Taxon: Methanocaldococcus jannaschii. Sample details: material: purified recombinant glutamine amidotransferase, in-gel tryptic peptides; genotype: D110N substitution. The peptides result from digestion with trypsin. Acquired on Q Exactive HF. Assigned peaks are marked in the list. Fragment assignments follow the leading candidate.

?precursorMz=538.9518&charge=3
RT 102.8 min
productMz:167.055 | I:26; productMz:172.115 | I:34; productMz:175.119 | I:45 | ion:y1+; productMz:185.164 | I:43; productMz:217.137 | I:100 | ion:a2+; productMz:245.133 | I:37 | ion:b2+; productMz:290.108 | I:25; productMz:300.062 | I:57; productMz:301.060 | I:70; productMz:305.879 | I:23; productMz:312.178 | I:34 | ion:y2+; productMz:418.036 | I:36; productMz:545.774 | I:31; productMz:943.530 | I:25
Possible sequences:
1. MIVILDNGGQYVHR [toss-up]
Measured neutral mass: 1613.834 Da